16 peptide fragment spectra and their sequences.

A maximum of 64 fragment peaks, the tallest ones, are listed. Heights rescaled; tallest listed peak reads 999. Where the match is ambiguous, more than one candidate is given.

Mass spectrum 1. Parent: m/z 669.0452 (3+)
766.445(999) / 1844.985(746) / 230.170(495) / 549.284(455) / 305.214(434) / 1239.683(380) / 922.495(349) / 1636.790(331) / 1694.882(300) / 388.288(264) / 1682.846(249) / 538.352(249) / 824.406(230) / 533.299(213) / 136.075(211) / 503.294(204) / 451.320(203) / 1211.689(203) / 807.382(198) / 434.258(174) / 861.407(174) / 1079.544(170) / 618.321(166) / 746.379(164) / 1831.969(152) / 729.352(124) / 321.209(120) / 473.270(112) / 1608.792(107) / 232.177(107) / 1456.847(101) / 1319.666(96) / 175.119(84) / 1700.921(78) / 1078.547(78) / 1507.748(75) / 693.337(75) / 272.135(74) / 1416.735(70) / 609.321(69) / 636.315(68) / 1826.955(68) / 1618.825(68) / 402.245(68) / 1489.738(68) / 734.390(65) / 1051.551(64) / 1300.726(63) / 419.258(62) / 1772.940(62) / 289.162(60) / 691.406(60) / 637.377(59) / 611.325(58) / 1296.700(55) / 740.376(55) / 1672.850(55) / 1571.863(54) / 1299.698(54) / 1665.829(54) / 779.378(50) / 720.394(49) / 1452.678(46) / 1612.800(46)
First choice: (+304.21)-EDSGNK(+304.21)PMSK(+304.21), probability 99%
Modified residues: a TMTpro tag on the N-terminus, a TMTpro tag on K6 and a TMTpro tag on K10
Explained peaks: 305.21 tag ion; 434.26 b1; 451.32 y1; 538.35 y2; 549.28 b2; 636.32 b3; 691.41 internal SGNK(+304.21); 693.34 b4; 734.39 b8++; 766.45 y4; 807.38 b5; 1211.69 a6; 1239.68 b6; 1456.85 y8; 1571.86 y9

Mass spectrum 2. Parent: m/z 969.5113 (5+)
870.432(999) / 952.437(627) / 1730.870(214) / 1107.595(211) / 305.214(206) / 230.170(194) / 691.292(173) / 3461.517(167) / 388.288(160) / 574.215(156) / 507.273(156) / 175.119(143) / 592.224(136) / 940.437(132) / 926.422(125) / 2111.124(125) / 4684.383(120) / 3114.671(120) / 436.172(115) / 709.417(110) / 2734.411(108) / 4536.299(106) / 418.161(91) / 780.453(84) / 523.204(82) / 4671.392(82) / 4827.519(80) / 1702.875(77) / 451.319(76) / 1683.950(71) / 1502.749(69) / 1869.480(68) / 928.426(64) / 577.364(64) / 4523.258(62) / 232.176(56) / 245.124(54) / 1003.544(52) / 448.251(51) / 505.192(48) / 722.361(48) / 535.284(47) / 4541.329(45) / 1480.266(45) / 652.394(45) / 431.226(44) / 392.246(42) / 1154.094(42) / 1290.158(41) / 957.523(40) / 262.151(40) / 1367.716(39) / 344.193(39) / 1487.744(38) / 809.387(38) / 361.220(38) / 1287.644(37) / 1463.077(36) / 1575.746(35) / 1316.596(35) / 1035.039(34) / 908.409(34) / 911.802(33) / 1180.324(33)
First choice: (+304.21)-SDQSSTEDSGK(+304.21)PTGGNSGK(+304.21)PTGGDSGK(+304.21)PTEAGSNK(+304.21), probability 90%
Modified residues: a TMTpro tag on the N-terminus, a TMTpro tag on K11, a TMTpro tag on K19, a TMTpro tag on K27 and a TMTpro tag on K35
Explained peaks: 305.21 tag ion; 392.25 b1; 451.32 y1; 507.27 b2; 652.39 y3; 709.42 y4; 722.36 b4; 780.45 y5; 809.39 b5; 911.80 b19+++; 1107.60 y8; 1683.95 y11; 1702.88 a11; 1730.87 b11; 2111.12 y16

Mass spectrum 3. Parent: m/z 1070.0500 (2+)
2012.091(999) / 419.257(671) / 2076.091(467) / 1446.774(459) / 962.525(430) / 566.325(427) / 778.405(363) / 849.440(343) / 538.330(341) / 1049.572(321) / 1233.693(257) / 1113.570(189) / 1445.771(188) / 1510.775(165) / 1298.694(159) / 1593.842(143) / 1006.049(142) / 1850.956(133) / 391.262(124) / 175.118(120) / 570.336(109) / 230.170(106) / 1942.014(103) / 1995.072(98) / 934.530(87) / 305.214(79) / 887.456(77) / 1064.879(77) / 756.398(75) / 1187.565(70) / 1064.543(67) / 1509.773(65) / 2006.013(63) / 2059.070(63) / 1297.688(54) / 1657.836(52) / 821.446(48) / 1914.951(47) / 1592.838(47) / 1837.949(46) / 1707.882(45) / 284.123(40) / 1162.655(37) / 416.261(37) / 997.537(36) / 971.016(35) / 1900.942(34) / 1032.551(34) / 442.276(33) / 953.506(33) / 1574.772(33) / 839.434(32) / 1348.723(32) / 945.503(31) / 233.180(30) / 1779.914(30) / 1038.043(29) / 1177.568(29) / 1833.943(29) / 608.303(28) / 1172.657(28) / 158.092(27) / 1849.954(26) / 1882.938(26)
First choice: (+304.21)-NFPDAIPLM(+15.99)GEQALM(+15.99)R, probability 90%
Modified residues: a TMTpro tag on the N-terminus, oxidation on M9 and oxidation on M15
Explained peaks: 158.09 y1-NH3; 175.12 y1; 284.12 internal PDA; 305.21 tag ion; 391.26 a1; 419.26 b1; 442.28 y4-CH4SO; 538.33 a2; 566.33 b2; 570.34 y5-CH4SO; 756.40 y7-CH4SO; 778.41 b4; 821.45 a5; 849.44 b5; 934.53 a6; 945.50 b6-NH3; 962.53 b6; 1038.04 precursor-CH4SO++; 1113.57 y10-CH4SO; 1172.66 b8; 1177.57 y10; 1297.69 y12-CH4SO; 1509.77 y14-CH4SO

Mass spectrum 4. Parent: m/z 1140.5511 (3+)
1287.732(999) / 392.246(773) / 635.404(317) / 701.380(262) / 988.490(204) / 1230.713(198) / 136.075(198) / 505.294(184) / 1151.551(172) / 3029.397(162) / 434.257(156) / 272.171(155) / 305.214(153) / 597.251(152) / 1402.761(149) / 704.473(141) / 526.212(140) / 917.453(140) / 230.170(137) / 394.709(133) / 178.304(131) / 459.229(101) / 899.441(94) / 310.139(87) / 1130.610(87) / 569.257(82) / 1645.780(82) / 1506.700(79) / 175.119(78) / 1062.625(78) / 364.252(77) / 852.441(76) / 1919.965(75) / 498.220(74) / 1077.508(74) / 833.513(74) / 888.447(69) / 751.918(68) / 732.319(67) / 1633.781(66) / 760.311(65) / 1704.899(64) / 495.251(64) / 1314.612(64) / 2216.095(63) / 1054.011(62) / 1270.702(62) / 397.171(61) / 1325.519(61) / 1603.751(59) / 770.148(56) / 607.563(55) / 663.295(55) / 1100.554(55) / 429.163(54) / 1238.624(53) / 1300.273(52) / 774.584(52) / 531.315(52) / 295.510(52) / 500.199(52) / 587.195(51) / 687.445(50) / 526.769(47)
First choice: (+304.21)-SPPDSEAYYGETDSDVDGPATQEK(+304.21)PR, probability 99%
Modified residues: a TMTpro tag on the N-terminus and a TMTpro tag on K24
Explained peaks: 136.08 imm(Y); 175.12 y1; 272.17 y2; 305.21 tag ion; 310.14 internal PPD; 364.25 a1; 392.25 b1; 397.17 internal PPDS; 429.16 internal PDSE; 500.20 internal PDSEA; 526.21 internal PPDSE; 597.25 internal PPDSEA; 687.45 y3-NH3; 701.38 b4; 704.47 y3; 833.51 y4; 852.44 y13++; 899.44 b6-H2O; 917.45 b6; 988.49 b7; 1062.63 y6; 1151.55 b8; 1230.71 y8; 1270.70 y9-NH3; 1287.73 y9; 1314.61 b9; 1402.76 y10; 1919.97 y15

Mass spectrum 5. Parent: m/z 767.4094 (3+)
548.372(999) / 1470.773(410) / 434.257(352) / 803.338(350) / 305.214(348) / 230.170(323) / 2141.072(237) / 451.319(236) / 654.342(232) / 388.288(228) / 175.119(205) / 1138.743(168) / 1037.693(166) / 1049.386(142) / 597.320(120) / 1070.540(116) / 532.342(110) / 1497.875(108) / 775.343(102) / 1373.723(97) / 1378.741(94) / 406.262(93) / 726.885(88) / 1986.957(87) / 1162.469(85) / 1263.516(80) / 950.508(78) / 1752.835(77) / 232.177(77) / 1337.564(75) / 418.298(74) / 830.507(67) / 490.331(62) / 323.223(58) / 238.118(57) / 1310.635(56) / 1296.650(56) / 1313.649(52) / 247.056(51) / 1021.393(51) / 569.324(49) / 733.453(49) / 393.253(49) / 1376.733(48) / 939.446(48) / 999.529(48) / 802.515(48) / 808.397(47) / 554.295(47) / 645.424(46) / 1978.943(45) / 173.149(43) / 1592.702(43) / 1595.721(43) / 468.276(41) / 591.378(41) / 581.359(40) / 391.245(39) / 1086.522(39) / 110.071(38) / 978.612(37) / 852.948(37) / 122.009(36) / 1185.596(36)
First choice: [+304.2071]-EYGC[+45.9877]PC[+45.9877]ITGK[+304.2071]PK[+304.2071], probability 90%
Explained peaks: 247.06 internal C[+45.9877]P; 305.21 tag ion; 406.26 a1; 434.26 b1; 451.32 y1; 490.33 internal GK[+304.2071]; 548.37 y2; 569.32 a2; 591.38 internal TGK[+304.2071]; 597.32 b2; 654.34 b3; 775.34 a4; 803.34 b4; 950.51 internal PC[+45.9877]ITGK[+304.2071]; 1021.39 a6; 1037.69 y4; 1049.39 b6; 1138.74 y5; 1162.47 b7; 1263.52 b8; 1497.88 y8; 1752.84 b10

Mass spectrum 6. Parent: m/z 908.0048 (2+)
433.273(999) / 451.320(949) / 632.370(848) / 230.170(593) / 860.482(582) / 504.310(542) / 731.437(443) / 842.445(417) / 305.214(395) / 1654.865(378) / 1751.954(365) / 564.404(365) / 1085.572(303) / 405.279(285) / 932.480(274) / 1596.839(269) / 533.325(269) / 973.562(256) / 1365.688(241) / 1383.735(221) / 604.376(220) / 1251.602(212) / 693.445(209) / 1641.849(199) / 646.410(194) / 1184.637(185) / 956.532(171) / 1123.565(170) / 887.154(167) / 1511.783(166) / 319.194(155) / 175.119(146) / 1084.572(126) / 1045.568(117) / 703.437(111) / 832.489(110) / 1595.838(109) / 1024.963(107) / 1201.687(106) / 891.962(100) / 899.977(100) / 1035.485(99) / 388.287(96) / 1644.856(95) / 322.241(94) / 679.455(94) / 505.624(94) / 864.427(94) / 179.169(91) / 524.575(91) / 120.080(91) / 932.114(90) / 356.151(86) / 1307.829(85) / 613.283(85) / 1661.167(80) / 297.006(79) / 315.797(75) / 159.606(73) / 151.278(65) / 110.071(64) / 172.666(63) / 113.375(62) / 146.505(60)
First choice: [+304.2071]-QAQVEIC[+45.9877]ELK[+304.2071], probability 90%
Explained peaks: 305.21 tag ion; 405.28 a1; 433.27 b1; 451.32 y1; 504.31 b2; 564.40 y2; 604.38 a3; 632.37 b3; 693.45 y3; 731.44 b4; 832.49 a5; 842.45 y4; 860.48 b5; 956.53 b6-NH3; 973.56 b6; 1084.57 y6; 1251.60 b8

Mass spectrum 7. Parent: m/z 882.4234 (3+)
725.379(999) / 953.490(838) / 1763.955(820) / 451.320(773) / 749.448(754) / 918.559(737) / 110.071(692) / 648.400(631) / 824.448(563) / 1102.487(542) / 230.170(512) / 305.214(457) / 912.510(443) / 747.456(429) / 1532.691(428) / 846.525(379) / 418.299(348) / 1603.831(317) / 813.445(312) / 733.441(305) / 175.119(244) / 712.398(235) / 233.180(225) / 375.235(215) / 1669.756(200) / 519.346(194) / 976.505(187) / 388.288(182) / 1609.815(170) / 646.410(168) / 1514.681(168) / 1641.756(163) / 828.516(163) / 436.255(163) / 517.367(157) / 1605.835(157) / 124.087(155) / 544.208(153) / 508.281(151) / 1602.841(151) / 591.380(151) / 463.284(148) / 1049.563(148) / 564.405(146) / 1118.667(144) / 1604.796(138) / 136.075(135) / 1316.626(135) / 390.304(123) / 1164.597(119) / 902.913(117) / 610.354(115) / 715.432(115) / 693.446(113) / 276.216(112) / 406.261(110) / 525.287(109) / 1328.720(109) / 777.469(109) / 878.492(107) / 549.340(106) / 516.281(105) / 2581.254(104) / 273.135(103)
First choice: [+304.2071]-GTFDVEC[+45.9877]LTTDHYTGGM[+15.9949]K[+304.2071], probability 90%
Explained peaks: 110.07 imm(H); 136.08 imm(Y); 305.21 tag ion; 451.32 y1; 463.28 b2; 591.38 y3-CH4SO; 610.35 b3; 648.40 y4-CH4SO; 712.40 y4; 725.38 b4; 749.45 y5-CH4SO; 813.45 y5; 824.45 b5; 912.51 y6-CH4SO; 953.49 b6; 976.51 y6; 1049.56 y7-CH4SO; 1102.49 b7; 1164.60 y8-CH4SO; 1316.63 b9; 1514.68 b11-H2O; 1532.69 b11; 1641.76 a12; 1669.76 b12

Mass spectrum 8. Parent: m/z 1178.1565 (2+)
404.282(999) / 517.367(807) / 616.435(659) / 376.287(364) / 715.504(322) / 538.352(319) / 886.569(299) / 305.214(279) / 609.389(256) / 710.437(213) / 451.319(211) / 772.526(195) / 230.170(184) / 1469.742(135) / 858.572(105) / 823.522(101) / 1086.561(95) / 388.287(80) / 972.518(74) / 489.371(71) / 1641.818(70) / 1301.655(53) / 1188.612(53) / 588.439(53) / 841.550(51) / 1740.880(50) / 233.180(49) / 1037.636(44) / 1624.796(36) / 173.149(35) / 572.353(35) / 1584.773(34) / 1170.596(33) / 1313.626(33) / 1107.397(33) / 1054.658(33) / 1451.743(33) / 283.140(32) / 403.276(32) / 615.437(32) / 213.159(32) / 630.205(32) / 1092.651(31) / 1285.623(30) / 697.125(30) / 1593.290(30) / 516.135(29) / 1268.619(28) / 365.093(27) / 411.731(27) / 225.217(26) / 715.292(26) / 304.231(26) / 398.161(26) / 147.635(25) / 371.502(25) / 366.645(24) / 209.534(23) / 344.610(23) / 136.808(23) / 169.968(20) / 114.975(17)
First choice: [+304.2071]-VIVVGNPANTNC[+45.9877]LTASK[+304.2071], probability 90%
Explained peaks: 213.16 internal IV; 283.14 internal NPA; 305.21 tag ion; 365.09 internal TNC[+45.9877]; 376.29 a1; 404.28 b1; 451.32 y1; 489.37 a2; 517.37 b2; 538.35 y2; 588.44 a3; 609.39 y3; 616.44 b3; 710.44 y4; 715.50 b4; 772.53 b5; 823.52 y5; 858.57 a6; 886.57 b6; 972.52 y6; 1037.64 b8-NH3; 1054.66 b8; 1086.56 y7; 1301.66 y9; 1451.74 y11-H2O; 1469.74 y11

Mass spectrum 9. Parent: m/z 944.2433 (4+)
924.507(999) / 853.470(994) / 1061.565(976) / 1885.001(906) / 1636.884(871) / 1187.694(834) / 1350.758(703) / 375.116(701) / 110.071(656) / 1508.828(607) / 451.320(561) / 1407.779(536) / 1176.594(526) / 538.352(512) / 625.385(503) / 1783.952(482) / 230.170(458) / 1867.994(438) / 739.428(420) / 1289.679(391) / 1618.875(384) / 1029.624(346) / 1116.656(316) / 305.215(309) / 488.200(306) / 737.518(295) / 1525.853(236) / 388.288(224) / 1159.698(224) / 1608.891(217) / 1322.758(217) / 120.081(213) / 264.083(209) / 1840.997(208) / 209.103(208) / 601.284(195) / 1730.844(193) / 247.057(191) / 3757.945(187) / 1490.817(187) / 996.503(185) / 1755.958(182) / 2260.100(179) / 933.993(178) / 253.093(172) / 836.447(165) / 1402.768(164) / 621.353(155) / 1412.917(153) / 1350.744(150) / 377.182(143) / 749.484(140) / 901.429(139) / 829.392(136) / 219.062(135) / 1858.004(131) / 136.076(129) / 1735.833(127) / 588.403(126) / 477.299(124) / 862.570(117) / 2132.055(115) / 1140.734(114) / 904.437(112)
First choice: [+304.2071]-K[+304.2071]YESAYGTQFTPC[+45.9877]QLLLDHANNSSK[+304.2071], probability 90%
Explained peaks: 110.07 imm(H); 120.08 imm(F); 136.08 imm(Y); 209.10 internal HA; 219.06 internal PC[+45.9877]-CO; 247.06 internal PC[+45.9877]; 253.09 internal DH; 305.22 tag ion; 375.12 internal PC[+45.9877]Q; 377.18 internal TQF; 451.32 y1; 488.20 internal PC[+45.9877]QL; 538.35 y2; 601.28 internal PC[+45.9877]QLL; 625.39 y3; 737.52 b1; 739.43 y4; 836.45 y5-NH3; 853.47 y5; 924.51 y6; 933.99 b11-H2O++; 1029.62 b3; 1061.57 y7; 1116.66 b4; 1159.70 a5; 1176.59 y8; 1187.69 b5; 1289.68 y9; 1322.76 a6; 1350.76 b6; 1402.77 y10; 1407.78 b7; 1490.82 b8-H2O; 1508.83 b8; 1608.89 a9; 1618.88 b9-H2O; 1636.88 b9; 1755.96 a10; 1783.95 b10; 1885.00 b11

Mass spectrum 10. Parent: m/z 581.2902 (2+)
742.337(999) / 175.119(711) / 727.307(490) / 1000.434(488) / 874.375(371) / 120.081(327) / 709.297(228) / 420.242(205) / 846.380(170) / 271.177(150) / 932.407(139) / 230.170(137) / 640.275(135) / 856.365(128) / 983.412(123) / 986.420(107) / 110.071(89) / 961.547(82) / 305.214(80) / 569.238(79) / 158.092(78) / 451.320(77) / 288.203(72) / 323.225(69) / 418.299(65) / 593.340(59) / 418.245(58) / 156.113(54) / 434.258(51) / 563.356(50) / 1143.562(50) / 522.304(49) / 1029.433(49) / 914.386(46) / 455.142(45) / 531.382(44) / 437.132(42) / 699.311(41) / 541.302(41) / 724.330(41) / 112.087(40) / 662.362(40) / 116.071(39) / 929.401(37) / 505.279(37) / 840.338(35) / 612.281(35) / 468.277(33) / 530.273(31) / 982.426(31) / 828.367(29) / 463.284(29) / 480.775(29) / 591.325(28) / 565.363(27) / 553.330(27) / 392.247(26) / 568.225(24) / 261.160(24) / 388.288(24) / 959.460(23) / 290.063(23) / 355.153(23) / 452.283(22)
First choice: [+304.2071]-DC[+45.9877]ASFIR, probability 90%
Explained peaks: 112.09 imm(R-NH3); 120.08 imm(F); 158.09 y1-NH3; 175.12 y1; 261.16 internal FI; 271.18 y2-NH3; 288.20 y2; 305.21 tag ion; 392.25 a1; 418.25 y3-NH3; 420.24 b1; 455.14 internal C[+45.9877]ASF; 505.28 y4-NH3; 522.30 y4; 569.24 b2; 593.34 y5; 612.28 a3; 640.28 b3; 699.31 a4; 709.30 b4-H2O; 724.33 y6-H2O; 727.31 b4; 742.34 y6; 846.38 a5; 856.37 b5-H2O; 874.38 b5

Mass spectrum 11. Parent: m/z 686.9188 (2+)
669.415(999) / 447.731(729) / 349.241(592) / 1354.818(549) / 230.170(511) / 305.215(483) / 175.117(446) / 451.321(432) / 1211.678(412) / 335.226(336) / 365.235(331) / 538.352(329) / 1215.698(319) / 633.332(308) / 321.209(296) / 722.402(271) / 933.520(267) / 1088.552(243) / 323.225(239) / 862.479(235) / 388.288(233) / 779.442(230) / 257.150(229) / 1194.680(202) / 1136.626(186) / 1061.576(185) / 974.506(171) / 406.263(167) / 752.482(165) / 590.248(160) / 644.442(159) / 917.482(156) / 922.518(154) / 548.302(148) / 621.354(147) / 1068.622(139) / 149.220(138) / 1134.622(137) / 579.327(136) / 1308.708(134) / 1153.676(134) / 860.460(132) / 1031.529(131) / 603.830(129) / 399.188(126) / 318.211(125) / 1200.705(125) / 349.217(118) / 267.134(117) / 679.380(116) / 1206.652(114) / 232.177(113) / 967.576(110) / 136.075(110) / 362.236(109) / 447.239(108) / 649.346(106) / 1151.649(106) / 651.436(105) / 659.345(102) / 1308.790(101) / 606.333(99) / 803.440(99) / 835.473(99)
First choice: (+304.21)-TSQTLSK(+304.21), probability 90%
Modified residues: a TMTpro tag on the N-terminus and a TMTpro tag on K7
Explained peaks: 305.22 tag ion; 406.26 b1; 451.32 y1; 538.35 y2; 621.35 b3; 651.44 y3; 722.40 b4; 752.48 y4; 922.52 b6; 967.58 y6

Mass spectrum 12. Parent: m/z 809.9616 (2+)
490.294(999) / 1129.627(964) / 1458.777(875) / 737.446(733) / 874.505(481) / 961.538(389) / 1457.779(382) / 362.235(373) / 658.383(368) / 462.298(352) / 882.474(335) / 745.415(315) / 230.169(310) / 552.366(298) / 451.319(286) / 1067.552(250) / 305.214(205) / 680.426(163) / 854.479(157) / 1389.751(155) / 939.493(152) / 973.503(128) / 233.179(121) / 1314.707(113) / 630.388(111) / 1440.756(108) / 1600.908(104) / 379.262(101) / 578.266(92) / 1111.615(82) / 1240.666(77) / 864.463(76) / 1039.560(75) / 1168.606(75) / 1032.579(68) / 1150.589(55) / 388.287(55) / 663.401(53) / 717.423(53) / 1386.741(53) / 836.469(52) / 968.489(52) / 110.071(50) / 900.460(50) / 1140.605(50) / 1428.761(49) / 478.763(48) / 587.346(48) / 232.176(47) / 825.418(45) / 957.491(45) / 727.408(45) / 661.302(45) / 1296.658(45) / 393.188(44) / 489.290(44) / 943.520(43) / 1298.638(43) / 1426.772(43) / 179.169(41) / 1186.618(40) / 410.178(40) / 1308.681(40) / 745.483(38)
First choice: (+304.21)-GQPASHGQTK(+304.21), probability 99%
Modified residues: a TMTpro tag on the N-terminus and a TMTpro tag on K10
Explained peaks: 110.07 imm(H); 305.21 tag ion; 362.24 b1; 393.19 internal PASH; 410.18 internal SHGQ; 451.32 y1; 462.30 a2; 490.29 b2; 552.37 y2; 578.27 internal PASHGQ; 587.35 b3; 630.39 a4; 658.38 b4; 663.40 y3-NH3; 680.43 y3; 717.42 a5; 727.41 b5-H2O; 737.45 y4; 745.42 b5; 854.48 a6; 864.46 b6-H2O; 874.51 y5; 882.47 b6; 939.49 b7; 943.52 y6-H2O; 961.54 y6; 1032.58 y7; 1039.56 a8; 1067.55 b8; 1111.62 y8-H2O; 1129.63 y8; 1140.61 a9; 1150.59 b9-H2O; 1168.61 b9; 1240.67 y9-NH3

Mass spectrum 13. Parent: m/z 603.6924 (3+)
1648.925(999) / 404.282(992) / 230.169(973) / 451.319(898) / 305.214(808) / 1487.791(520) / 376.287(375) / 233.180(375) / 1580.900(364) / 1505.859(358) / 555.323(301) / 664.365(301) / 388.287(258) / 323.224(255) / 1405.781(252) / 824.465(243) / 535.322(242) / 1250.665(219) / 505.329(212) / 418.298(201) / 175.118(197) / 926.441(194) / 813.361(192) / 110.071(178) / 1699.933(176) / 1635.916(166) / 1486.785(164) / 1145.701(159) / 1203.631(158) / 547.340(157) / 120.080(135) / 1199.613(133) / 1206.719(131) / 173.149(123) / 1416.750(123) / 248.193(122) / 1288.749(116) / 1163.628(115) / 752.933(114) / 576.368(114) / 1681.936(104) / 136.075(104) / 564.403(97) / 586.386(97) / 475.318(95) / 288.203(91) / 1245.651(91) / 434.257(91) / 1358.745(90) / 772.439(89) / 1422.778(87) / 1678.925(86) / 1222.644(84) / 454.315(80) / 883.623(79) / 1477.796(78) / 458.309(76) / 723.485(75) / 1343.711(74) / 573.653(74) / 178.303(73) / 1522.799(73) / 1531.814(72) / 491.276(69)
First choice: [+304.2071]-VMEC[+45.9877]LK[+304.2071]K[+304.2071], probability 90%
Explained peaks: 305.21 tag ion; 376.29 a1; 404.28 b1; 451.32 y1; 535.32 b2; 664.37 b3; 813.36 b4; 883.62 y2; 926.44 b5; 1145.70 y4; 1358.75 b6; 1405.78 y6

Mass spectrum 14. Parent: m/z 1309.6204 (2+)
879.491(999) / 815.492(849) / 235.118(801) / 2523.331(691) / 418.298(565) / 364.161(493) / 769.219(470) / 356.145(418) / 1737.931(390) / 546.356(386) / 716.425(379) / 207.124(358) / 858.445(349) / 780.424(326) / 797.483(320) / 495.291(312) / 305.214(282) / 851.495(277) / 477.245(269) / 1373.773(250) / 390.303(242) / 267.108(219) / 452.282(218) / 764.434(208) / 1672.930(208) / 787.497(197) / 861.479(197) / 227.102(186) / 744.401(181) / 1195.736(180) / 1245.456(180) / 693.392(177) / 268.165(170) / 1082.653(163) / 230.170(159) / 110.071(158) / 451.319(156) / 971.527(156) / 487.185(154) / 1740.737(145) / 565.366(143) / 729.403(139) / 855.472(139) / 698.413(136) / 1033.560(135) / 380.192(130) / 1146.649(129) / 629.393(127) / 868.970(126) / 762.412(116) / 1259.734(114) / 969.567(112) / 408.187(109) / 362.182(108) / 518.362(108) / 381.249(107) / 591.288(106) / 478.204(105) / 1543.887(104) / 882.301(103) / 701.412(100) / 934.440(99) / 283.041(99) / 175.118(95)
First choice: [+304.2071]-LQM[+15.9949]SVPGILNPHEIPEEMC[+45.9877]D, probability 90%
Explained peaks: 110.07 imm(H); 268.17 internal PGI; 283.04 y2; 305.21 tag ion; 356.15 internal PEE; 362.18 internal HEI-H2O; 364.16 internal PHE; 380.19 internal HEI; 381.25 internal PGIL; 390.30 a1; 418.30 b1; 477.25 internal PHEI; 478.20 internal NPHE; 487.19 internal PEEM; 495.29 internal PGILN; 518.36 a2; 546.36 b2; 629.39 b3-CH4SO; 693.39 b3; 716.43 b4-CH4SO; 762.41 b4-H2O; 769.22 y6; 780.42 b4; 815.49 b5-CH4SO; 851.50 a5; 861.48 b5-H2O; 868.97 b13++; 879.49 b5; 882.30 y7; 969.57 b7-CH4SO; 1033.56 b7; 1082.65 b8-CH4SO; 1146.65 b8; 1195.74 b9-CH4SO; 1245.46 y10; 1259.73 b9; 1373.77 b10; 1543.89 b12-CH4SO; 1672.93 b13-CH4SO

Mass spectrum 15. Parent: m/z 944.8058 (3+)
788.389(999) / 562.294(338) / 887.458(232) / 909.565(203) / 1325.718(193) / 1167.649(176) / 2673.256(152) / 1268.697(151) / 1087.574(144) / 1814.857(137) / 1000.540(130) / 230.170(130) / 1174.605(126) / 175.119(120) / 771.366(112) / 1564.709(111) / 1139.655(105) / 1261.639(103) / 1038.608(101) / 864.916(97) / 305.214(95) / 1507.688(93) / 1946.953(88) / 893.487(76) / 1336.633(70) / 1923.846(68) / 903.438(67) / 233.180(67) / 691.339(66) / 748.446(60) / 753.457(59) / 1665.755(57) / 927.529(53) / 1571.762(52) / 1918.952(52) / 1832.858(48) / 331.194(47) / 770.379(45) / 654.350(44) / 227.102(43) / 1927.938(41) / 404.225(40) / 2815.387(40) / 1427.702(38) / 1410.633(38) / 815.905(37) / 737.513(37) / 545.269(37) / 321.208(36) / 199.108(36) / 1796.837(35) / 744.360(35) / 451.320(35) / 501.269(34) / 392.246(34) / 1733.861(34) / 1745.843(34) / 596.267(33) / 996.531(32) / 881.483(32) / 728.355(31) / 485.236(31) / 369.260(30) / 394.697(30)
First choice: [+304.2071]-K[+304.2071]GDEETGPC[+45.9877]SSSLVPEGTGATR, probability 90%
Explained peaks: 175.12 y1; 199.11 internal PE-CO; 227.10 internal PE; 305.21 tag ion; 369.26 b1++; 394.70 y8++; 404.23 y4; 545.27 y6-NH3; 562.29 y6; 691.34 y7; 737.51 b1; 770.38 y8-H2O; 771.37 y8-NH3; 788.39 y8; 887.46 y9; 909.57 b3; 1000.54 y10; 1038.61 b4; 1087.57 y11; 1139.66 a5; 1167.65 b5; 1174.61 y12; 1261.64 y13; 1268.70 b6; 1325.72 b7; 1410.63 y14; 1507.69 y15; 1564.71 y16; 1571.76 b9; 1665.76 y17; 1745.84 b11; 1814.86 b12-H2O; 1832.86 b12; 1923.85 y19; 1927.94 b13-H2O

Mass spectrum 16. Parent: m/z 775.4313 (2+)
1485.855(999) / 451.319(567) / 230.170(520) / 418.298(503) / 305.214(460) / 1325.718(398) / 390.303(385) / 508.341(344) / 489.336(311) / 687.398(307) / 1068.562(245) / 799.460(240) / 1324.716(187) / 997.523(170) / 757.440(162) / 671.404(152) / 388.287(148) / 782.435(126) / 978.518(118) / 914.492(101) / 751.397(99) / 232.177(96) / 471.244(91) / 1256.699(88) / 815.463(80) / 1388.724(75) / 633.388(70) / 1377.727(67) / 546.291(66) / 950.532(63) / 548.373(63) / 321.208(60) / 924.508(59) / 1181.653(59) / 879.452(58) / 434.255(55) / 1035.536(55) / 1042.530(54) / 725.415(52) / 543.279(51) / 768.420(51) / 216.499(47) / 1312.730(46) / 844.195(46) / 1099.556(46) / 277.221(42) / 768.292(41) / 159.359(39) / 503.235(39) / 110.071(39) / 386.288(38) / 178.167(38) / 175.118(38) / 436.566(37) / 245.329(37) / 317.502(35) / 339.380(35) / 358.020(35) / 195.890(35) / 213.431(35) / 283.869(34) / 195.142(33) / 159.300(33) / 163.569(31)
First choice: (+304.21)-IAM(+15.99)DQYGK(+304.21), probability 99%
Modified residues: a TMTpro tag on the N-terminus, oxidation on M3 and a TMTpro tag on K8
Explained peaks: 305.21 tag ion; 390.30 a1; 418.30 b1; 451.32 y1; 489.34 b2; 508.34 y2; 671.40 y3; 687.40 b4-CH4SO; 751.40 b4; 782.44 y4-NH3; 799.46 y4; 879.45 b5; 914.49 y5; 978.52 b6-CH4SO; 997.52 y6-CH4SO; 1035.54 b7-CH4SO; 1068.56 y7-CH4SO

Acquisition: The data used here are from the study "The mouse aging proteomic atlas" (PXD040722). The analysed material came from Mus musculus. Proteomic atlas of aging across eight mouse tissues (aorta, brain, heart, kidney, liver, lung, gastrocnemius muscle, abdominal skin) from male mice aged 6, 15, 24 and 30 months, with 4 biological replicates per age. Whole-tissue lysates and, for five tissues, a low-soluble protein-enriched fraction were analysed with TMT16plex labelling, so each multiplexed run combines all ages. Protease used: trypsin. Instrument | Orbitrap Fusion Lumos.